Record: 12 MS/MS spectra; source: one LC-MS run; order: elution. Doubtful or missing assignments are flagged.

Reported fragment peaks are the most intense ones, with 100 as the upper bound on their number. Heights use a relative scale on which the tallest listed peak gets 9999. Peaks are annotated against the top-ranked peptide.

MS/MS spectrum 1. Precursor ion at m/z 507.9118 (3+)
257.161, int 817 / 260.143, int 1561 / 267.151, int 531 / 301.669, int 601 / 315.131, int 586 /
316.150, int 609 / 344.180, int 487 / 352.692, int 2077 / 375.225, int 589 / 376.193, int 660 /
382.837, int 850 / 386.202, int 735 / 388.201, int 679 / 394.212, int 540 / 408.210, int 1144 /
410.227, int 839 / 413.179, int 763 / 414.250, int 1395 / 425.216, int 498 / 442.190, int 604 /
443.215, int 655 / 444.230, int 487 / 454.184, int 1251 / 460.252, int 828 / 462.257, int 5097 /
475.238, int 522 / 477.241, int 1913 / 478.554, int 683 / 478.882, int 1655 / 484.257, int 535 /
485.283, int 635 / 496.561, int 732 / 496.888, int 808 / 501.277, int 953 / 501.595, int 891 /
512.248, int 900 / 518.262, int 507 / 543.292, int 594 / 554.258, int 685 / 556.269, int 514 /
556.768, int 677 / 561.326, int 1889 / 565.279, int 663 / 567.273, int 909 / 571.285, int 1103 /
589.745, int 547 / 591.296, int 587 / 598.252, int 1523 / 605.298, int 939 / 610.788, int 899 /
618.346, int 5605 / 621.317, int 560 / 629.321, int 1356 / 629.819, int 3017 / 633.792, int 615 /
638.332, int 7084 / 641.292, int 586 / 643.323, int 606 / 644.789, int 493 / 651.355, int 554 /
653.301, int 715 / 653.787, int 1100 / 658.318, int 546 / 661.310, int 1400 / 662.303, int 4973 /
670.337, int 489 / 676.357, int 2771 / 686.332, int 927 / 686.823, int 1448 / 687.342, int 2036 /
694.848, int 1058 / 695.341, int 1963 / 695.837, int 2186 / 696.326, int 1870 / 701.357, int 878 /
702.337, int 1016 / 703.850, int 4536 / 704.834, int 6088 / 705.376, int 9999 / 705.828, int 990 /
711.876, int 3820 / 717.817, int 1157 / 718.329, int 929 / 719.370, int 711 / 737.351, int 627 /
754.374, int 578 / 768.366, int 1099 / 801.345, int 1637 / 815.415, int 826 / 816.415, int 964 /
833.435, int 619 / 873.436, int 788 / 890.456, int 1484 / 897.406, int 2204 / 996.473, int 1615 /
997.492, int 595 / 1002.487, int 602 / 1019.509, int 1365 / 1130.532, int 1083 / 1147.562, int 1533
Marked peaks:
- 376.193: y3
- 477.241: y4
- 567.273: y9(2+)
- 605.298: y5
- 610.788: y10(2+)
- 661.310: y11(2+)
- 704.834: y12(2+)
- 754.374: b7
- 768.366: y6
- 897.406: y7
- 996.473: y8
Possible identities:
- ISTSHVEYQTSNR (90%)
Modified residues: none
Calculated mass: 1520.7219 Da
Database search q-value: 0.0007
Precursor neutral mass: 1520.714 Da

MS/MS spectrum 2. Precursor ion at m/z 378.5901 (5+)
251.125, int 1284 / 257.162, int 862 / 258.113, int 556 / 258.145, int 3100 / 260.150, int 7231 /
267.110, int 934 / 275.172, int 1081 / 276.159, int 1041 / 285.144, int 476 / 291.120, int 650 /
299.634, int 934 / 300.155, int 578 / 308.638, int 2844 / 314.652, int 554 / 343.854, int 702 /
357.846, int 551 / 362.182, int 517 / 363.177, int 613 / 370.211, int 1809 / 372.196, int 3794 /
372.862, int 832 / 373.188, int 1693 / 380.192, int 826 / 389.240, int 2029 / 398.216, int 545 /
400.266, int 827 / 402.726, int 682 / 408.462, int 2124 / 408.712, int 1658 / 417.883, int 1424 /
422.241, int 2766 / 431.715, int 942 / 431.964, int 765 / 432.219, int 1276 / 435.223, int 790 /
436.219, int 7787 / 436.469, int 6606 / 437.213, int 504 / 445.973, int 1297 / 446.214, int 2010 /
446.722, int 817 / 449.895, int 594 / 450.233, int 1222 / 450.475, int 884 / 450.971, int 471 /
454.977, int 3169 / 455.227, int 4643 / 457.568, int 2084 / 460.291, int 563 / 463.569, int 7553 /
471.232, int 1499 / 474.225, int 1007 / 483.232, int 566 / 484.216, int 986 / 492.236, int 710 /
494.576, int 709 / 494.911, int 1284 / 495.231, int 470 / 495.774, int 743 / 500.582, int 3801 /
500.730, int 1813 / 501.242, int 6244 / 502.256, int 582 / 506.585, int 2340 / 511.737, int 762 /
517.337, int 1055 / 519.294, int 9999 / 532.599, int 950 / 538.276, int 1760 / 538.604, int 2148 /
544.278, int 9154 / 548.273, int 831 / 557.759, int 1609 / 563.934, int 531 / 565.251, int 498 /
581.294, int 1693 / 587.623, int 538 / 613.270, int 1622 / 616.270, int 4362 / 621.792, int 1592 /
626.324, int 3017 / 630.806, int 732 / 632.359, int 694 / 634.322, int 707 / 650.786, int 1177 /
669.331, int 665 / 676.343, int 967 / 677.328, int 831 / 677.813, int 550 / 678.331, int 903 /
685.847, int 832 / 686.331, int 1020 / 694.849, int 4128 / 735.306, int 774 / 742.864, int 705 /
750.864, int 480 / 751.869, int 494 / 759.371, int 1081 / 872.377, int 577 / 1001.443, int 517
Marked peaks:
- 258.145: y2-H2O
- 276.159: y2
- 300.155: internal GEL
- 362.182: internal LEH-H2O
- 380.192: internal LEH
- 389.240: y3
- 398.216: y6(2+)
- 417.883: y10(3+)
- 437.213: internal LEHG
- 463.569: y11(3+)
- 474.225: b9-NH3(2+)
- 506.585: y12(3+)
- 517.337: y4
- 544.278: y13(3+)
- 626.324: y10(2+)
- 632.359: y5
- 685.847: y11-H2O(2+)
- 686.331: y11-NH3(2+)
- 694.849: y11(2+)
- 750.864: y12-NH3(2+)
- 759.371: y12(2+)
Possible identities:
- AGELEHGRNEYDKLEK via the M+1 peak (99%)
Modified residues: none
Calculated mass: 1886.9123 Da
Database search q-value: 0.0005
Precursor neutral mass: 1887.914 Da (M+1 peak)

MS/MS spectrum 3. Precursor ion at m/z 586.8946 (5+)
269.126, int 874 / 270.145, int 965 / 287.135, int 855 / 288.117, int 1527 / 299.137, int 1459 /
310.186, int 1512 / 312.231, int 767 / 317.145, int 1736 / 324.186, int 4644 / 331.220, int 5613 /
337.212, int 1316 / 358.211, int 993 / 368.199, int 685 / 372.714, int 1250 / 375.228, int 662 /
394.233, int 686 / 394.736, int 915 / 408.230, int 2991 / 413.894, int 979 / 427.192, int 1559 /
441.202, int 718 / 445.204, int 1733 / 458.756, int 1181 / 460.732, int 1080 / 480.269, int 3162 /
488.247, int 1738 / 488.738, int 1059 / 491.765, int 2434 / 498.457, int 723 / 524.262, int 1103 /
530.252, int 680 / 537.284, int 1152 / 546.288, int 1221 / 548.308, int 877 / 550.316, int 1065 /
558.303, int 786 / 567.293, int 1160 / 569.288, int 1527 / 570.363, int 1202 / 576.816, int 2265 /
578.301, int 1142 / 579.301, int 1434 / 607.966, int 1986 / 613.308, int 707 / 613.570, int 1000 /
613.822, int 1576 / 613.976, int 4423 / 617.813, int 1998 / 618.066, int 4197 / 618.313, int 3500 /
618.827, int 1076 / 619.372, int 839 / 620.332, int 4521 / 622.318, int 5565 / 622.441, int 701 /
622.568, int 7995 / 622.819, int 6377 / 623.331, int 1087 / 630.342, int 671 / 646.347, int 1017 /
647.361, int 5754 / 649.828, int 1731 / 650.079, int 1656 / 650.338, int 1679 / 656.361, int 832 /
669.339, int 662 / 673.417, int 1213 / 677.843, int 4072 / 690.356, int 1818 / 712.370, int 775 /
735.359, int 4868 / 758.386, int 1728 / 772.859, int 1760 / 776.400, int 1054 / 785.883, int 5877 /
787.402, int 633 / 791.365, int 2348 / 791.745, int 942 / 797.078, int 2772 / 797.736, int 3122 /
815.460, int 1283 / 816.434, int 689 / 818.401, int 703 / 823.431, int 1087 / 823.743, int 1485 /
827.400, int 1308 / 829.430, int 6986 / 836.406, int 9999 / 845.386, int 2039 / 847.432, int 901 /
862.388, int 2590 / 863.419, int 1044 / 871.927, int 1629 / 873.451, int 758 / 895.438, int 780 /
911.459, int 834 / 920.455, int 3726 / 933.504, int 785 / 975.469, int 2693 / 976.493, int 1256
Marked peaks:
- 269.126: internal ASQ-H2O
- 270.145: internal PAT
- 287.135: internal ASQ
- 299.137: b4-H2O
- 317.145: b4
- 331.220: y2
- 337.212: y6(2+)
- 413.894: y12(3+)
- 427.192: b5-H2O
- 445.204: b5
- 491.765: y9(2+)
- 524.262: y15(3+)
- 537.284: b11-H2O(2+)
- 546.288: b11(2+)
- 548.308: y10(2+)
- 550.316: internal PRPAQ
- 576.816: y11(2+)
- 613.976: y18(3+)
- 620.332: y12(2+)
- 647.361: internal PPRPAQ
- 669.339: y13-NH3(2+)
- 673.417: y6
- 677.843: y13(2+)
- 735.359: y14(2+)
- 785.883: y15(2+)
- 797.078: y23(3+)
- 827.400: y16-H2O(2+)
- 829.430: y24(3+)
- 836.406: y16(2+)
- 863.419: y17-NH3(2+)
- 871.927: y17(2+)
- 911.459: y18-H2O(2+)
- 920.455: y18(2+)
- 975.469: y19-H2O(2+)
Possible identities:
- ASASQPPRPAQPATTDDSGLGHDAASLRR (99%)
Modified residues: none
Calculated mass: 2929.4391 Da
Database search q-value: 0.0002
Precursor neutral mass: 2929.437 Da

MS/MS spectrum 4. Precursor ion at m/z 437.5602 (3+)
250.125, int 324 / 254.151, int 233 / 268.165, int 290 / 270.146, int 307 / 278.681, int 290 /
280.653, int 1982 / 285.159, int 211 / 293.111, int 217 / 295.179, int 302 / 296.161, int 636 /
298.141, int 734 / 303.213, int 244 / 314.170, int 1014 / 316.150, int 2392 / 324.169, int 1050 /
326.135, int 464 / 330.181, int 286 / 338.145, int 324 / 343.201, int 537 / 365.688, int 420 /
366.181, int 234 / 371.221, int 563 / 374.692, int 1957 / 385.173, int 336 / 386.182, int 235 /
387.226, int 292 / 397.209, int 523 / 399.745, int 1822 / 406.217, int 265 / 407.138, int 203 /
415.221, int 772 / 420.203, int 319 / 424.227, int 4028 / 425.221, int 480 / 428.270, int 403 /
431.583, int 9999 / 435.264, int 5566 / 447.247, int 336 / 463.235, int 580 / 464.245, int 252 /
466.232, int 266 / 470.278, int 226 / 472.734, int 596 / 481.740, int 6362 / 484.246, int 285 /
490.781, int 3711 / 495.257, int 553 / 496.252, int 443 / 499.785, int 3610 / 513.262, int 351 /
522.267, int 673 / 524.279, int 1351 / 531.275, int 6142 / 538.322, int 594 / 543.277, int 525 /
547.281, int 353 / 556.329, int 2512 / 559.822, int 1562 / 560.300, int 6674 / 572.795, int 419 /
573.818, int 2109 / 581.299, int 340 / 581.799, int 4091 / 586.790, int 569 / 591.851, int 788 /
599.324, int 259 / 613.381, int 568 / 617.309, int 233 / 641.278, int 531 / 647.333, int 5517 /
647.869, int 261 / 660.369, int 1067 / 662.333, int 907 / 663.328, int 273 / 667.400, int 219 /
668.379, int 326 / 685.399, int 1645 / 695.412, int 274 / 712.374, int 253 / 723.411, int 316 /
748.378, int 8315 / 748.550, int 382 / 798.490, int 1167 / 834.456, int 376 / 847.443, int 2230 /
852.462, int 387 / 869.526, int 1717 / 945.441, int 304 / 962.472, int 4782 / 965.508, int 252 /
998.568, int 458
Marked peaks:
- 280.653: y4(2+)
- 298.141: internal TVD-H2O
- 303.213: y2
- 314.170: internal VDV
- 316.150: internal TVD
- 324.169: y5(2+)
- 330.181: b3-H2O
- 365.688: y6-H2O(2+)
- 366.181: y6-NH3(2+)
- 374.692: y6(2+)
- 415.221: y7-H2O(2+)
- 424.227: y7(2+)
- 472.734: y8-H2O(2+)
- 481.740: y8(2+)
- 522.267: y9-H2O(2+)
- 531.275: y9(2+)
- 543.277: y4-NH3
- 560.300: y4
- 572.795: y10-H2O(2+)
- 581.799: y10(2+)
- 647.333: y5
- 748.378: y6
- 847.443: y7
- 945.441: y8-NH3
- 962.472: y8
Possible identities:
- FTVDVTSPC(+57.02)KR via the M+1 peak (99%)
Modified residues: carbamidomethylation on C9
Calculated mass: 1308.6496 Da
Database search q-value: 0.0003
Precursor neutral mass: 1309.659 Da (M+1 peak)

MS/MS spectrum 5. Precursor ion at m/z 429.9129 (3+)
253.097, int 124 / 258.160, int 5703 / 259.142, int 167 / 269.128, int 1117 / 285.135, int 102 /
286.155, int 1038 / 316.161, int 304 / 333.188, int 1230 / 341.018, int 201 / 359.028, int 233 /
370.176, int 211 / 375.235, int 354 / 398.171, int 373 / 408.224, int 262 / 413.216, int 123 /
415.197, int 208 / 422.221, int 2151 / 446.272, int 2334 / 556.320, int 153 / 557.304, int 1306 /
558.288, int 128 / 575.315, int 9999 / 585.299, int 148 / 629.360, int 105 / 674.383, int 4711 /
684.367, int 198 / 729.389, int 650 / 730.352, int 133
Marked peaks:
- 316.161: y3-NH3
- 333.188: y3
- 413.216: b7-NH3(2+)
- 446.272: y4
- 557.304: b5
- 558.288: y5-NH3
- 575.315: y5
Possible identities:
- RELSARELASR (50%)
- IKASLDN(+0.98)GITVR (5%)
Precursor neutral mass: 1286.717 Da

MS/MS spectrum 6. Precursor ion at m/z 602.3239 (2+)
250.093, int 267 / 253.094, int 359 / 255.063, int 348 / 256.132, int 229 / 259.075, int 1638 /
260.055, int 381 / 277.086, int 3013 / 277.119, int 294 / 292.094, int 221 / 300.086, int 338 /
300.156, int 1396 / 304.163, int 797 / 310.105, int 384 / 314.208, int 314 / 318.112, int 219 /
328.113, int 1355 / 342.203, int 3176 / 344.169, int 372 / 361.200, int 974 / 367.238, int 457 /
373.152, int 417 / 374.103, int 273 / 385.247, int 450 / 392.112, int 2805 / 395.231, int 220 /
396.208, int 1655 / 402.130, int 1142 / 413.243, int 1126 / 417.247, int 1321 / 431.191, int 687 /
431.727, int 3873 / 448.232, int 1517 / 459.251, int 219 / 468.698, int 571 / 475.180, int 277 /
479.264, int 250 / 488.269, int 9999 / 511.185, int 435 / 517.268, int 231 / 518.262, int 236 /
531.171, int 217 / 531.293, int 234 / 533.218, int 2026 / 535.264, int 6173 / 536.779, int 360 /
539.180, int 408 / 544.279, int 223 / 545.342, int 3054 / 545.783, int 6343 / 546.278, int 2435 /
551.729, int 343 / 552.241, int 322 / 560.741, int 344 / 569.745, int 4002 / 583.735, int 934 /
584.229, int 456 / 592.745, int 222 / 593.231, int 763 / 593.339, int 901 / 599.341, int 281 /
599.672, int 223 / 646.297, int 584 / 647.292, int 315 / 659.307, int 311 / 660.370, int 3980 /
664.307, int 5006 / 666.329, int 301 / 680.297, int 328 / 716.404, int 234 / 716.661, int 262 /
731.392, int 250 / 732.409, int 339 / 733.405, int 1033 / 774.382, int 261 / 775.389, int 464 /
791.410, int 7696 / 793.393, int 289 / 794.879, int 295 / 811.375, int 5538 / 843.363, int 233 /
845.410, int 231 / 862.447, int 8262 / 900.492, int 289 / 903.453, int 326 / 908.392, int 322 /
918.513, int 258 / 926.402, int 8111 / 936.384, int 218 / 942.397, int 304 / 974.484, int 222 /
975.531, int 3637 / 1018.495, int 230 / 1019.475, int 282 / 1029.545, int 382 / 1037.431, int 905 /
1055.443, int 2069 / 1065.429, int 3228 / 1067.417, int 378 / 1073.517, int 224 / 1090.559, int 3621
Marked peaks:
- 300.156: internal DLA
- 304.163: y2
- 314.208: a3
- 318.112: internal AMD
- 342.203: b3
- 385.247: a4
- 395.231: b4-H2O
- 396.208: y6(2+)
- 413.243: b4
- 417.247: y3
- 431.727: y7(2+)
- 479.264: y8-H2O(2+)
- 488.269: y8(2+)
- 536.779: y9-H2O(2+)
- 544.279: b5
- 545.342: y4
- 545.783: y9(2+)
- 659.307: b6
- 660.370: y5
- 774.382: y6-NH3
- 791.410: y6
- 862.447: y7
- 900.492: b8
- 975.531: y8
- 1090.559: y9
Possible identities:
- IDLAMDKIER (99%)
Modified residues: none
Calculated mass: 1202.6329 Da
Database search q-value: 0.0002
Precursor neutral mass: 1202.633 Da

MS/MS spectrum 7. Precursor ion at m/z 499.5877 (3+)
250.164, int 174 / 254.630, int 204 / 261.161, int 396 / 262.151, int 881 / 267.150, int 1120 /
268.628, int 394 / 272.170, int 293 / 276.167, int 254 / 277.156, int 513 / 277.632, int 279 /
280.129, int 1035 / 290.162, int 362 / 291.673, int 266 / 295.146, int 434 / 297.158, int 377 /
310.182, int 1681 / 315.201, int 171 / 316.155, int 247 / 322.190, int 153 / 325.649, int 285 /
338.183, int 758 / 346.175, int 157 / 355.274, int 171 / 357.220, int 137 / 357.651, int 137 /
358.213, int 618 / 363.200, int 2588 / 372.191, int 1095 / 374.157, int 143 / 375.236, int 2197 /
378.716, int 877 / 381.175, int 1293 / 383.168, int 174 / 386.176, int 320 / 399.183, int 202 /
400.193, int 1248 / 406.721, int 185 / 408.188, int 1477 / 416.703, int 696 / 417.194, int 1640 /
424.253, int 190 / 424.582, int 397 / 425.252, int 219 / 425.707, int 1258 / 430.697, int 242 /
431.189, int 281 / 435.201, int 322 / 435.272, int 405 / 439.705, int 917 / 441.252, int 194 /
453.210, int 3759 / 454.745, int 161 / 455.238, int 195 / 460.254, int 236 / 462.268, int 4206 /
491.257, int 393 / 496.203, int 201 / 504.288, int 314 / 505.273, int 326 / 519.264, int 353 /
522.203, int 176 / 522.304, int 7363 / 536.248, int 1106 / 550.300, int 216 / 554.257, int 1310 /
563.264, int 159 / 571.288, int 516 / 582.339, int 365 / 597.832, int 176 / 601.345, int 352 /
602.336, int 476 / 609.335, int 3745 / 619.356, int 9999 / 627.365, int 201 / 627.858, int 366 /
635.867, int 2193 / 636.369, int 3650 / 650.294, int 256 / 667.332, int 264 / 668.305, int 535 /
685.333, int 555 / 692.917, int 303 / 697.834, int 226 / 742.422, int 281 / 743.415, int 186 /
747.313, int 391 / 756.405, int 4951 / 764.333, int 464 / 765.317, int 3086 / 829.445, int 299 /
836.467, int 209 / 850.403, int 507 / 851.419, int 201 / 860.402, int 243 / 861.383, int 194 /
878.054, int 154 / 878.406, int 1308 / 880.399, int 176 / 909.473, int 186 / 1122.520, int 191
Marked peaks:
- 261.161: internal FL
- 262.151: y2
- 268.628: b5-H2O(2+)
- 277.632: b5(2+)
- 310.182: y5(2+)
- 325.649: b6-H2O(2+)
- 338.183: b3
- 358.213: y3-NH3
- 374.157: b7-H2O(2+)
- 375.236: y3
- 406.721: y7-NH3(2+)
- 430.697: b8-H2O(2+)
- 431.189: b8-NH3(2+)
- 435.201: b4-H2O
- 439.705: b8(2+)
- 453.210: b4
- 505.273: y4-NH3
- 522.304: y4
- 536.248: b5-H2O
- 554.257: b5
- 571.288: y10-H2O(2+)
- 601.345: y5-H2O
- 602.336: y5-NH3
- 619.356: y5
- 650.294: b6-H2O
- 668.305: b6
- 747.313: b7-H2O
- 765.317: b7
- 850.403: a8
- 861.383: b8-NH3
- 878.406: b8
- 1122.520: b10
Possible identities:
- HSLDTNN(-17.03)IPFLSR (75%)
Precursor neutral mass: 1495.741 Da

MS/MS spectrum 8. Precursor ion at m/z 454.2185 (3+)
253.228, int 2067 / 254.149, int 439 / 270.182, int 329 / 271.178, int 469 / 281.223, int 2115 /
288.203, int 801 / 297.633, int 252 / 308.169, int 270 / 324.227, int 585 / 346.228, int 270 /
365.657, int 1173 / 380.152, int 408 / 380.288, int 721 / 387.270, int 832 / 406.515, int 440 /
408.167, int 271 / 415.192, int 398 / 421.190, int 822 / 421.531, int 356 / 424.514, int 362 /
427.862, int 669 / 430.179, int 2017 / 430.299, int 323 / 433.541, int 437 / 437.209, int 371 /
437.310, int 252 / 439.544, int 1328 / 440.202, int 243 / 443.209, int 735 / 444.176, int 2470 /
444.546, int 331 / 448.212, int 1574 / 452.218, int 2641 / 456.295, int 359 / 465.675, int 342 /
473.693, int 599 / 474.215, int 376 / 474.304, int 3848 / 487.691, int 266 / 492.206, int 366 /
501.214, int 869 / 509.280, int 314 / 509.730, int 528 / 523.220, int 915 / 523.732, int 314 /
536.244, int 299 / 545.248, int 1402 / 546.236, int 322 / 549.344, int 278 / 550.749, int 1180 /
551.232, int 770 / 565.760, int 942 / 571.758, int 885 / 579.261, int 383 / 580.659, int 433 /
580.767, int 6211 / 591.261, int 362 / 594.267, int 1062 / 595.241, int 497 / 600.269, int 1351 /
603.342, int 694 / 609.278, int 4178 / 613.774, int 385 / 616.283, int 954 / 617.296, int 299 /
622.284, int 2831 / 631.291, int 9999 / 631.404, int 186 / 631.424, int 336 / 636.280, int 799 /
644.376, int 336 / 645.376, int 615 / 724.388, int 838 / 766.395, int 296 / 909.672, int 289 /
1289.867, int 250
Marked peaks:
- 254.149: b3-H2O
- 271.178: y2-NH3
- 288.203: y2
- 387.270: y3
- 448.212: p-H2O(3+)
- 456.295: y4-H2O
- 474.304: y4
- 501.214: y8-NH3(2+)
- 509.730: y8(2+)
- 536.244: y9-H2O(2+)
- 545.248: y9(2+)
- 571.758: y10-H2O(2+)
- 580.767: y10(2+)
- 595.241: b6
- 603.342: y5
- 622.284: y11-H2O(2+)
- 631.291: y11(2+)
Possible identities:
- VTAADVYESVIR with a calcium ion in place of two protons (+37.947 Da); the site is not settled (90%)
Precursor neutral mass: 1359.634 Da

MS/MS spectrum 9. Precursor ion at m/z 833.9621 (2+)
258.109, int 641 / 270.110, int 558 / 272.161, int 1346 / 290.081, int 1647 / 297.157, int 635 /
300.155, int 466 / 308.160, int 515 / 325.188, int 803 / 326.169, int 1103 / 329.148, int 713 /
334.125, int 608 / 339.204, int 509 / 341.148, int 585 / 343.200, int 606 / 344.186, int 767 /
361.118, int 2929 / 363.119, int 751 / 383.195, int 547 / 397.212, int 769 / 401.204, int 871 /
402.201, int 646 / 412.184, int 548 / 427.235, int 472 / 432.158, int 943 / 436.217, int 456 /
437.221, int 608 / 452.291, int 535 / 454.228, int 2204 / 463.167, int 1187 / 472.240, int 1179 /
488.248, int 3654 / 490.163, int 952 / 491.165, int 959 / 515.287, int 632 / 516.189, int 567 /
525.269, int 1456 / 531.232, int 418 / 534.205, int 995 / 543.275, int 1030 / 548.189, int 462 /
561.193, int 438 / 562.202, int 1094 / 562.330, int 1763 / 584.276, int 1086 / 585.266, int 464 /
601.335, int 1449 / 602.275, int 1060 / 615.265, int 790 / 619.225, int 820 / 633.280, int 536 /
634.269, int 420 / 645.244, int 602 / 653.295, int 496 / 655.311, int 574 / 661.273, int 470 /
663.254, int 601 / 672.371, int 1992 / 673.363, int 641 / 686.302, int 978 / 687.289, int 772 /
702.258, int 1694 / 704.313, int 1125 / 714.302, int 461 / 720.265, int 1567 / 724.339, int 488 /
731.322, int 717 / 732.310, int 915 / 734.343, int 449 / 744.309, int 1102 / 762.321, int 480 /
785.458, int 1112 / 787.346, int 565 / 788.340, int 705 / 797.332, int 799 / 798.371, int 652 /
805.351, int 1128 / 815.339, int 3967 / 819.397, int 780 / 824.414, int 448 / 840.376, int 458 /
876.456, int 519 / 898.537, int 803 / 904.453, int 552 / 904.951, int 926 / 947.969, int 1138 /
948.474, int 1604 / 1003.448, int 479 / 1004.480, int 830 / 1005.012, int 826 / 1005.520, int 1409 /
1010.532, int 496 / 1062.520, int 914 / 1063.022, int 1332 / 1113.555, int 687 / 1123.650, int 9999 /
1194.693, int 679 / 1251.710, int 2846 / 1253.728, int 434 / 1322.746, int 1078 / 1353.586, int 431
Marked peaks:
- 297.157: internal APQ
- 326.169: b3-H2O
- 339.204: internal PQL
- 343.200: internal TLAG
- 344.186: b3
- 397.212: b4-H2O
- 452.291: internal PQLL
- 454.228: b5-H2O
- 472.240: b5
- 488.248: y4
- 515.287: a6
- 525.269: b6-H2O
- 543.275: b6
- 562.330: y10(2+)
- 601.335: y5
- 672.371: y6
- 785.458: y7
- 898.537: y8
- 1123.650: y10
- 1194.693: y11
- 1251.710: y12
- 1322.746: y13
Possible identities:
- ETLAGAPQLLALPTDR via the M+1 peak (99%)
Modified residues: none
Calculated mass: 1664.9097 Da
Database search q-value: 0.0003
Precursor neutral mass: 1665.910 Da (M+1 peak)

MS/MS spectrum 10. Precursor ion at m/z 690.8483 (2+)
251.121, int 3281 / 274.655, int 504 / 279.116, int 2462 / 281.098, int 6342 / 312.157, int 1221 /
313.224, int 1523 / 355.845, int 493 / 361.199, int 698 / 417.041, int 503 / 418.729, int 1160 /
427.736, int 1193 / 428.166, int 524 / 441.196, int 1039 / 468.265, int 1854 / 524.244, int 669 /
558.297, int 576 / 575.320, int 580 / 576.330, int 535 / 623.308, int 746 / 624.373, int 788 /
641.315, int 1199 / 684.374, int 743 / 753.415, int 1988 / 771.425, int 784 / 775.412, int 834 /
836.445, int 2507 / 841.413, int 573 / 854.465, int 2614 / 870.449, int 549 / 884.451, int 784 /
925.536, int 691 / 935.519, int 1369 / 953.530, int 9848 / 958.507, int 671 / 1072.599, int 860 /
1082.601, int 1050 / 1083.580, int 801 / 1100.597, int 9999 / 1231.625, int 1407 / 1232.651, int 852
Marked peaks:
- 251.121: internal FM-CO
- 279.116: internal FM
- 281.098: y2
- 312.157: internal PDV
- 313.224: b3
- 418.729: b8-H2O(2+)
- 427.736: b8(2+)
- 428.166: y3
- 441.196: internal PDVE
- 468.265: b9-H2O(2+)
- 624.373: b6
- 641.315: internal PDVETV
- 753.415: b7
- 836.445: b8-H2O
- 854.465: b8
- 925.536: a9
- 935.519: b9-H2O
- 953.530: b9
- 1072.599: a10
- 1082.601: b10-H2O
- 1083.580: b10-NH3
- 1100.597: b10
- 1231.625: b11
Possible identities:
- KLAPDVETVFMM (99%)
Modified residues: none
Calculated mass: 1379.6829 Da
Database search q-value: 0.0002
Precursor neutral mass: 1379.682 Da

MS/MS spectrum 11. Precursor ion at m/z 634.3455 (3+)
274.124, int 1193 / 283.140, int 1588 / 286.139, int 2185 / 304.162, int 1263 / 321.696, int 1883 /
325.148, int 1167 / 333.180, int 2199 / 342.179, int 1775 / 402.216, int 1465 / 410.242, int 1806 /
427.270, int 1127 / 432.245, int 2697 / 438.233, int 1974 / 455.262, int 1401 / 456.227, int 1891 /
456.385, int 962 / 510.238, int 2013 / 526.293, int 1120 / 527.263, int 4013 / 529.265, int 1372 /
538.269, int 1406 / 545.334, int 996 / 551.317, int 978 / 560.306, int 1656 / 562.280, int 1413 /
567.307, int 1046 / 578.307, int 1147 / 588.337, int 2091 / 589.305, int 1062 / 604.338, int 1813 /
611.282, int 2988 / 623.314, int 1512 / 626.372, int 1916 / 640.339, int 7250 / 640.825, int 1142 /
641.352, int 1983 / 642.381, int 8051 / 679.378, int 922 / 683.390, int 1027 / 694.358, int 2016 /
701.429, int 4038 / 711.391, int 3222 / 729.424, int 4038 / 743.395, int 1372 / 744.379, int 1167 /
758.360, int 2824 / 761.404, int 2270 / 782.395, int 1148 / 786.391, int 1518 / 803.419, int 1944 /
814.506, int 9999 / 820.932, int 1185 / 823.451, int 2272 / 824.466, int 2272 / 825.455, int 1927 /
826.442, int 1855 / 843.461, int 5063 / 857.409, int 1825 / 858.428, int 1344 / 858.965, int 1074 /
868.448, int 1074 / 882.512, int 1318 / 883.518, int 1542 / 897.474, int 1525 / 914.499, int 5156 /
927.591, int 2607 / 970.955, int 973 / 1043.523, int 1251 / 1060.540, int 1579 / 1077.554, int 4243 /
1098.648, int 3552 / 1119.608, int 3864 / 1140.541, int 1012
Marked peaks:
- 286.139: internal VEG
- 321.696: y6(2+)
- 333.180: y3
- 432.245: y4
- 456.227: internal PLMN
- 545.334: y5
- 623.314: b6-NH3
- 640.339: b6
- 642.381: y6
- 683.390: a7
- 694.358: b7-NH3
- 711.391: b7
- 729.424: y7
- 824.466: b8
- 825.455: y8-H2O
- 826.442: y8-NH3
- 843.461: y8
- 858.965: y16(2+)
- 897.474: y9-NH3
- 914.499: y9
- 1060.540: y10-NH3
- 1077.554: y10
Possible identities:
- LAPLMNALYANSPIVEGK (99%)
Modified residues: none
Calculated mass: 1900.0128 Da
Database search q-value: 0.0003
Precursor neutral mass: 1900.015 Da

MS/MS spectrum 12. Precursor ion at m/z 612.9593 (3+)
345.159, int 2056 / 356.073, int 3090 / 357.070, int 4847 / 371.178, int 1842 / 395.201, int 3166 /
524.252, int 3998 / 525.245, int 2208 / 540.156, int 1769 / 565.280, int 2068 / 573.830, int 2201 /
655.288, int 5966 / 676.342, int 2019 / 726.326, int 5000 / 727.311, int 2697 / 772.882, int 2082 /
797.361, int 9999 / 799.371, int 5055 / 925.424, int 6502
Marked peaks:
- 345.159: internal IC(+57.02)A
- 371.178: internal PIC(+57.02)
- 395.201: y3
- 524.252: y4
- 655.288: y5
- 726.326: y6
- 797.361: y7
- 799.371: b7
- 925.424: y8
Possible identities:
- EIDPIC(+57.02)ALQAAMEGYR (90%)
Modified residues: carbamidomethylation on C6
Calculated mass: 1835.8546 Da
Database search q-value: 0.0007
Precursor neutral mass: 1835.856 Da

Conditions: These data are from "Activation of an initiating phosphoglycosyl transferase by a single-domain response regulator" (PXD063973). Sample source (organism): Myxococcus xanthus DK 1622. Recorded for this sample: strain: DK1622 background; material: cells. The enzyme used for digestion was trypsin. Data were collected with HCD fragmentation on Orbitrap Exploris 480.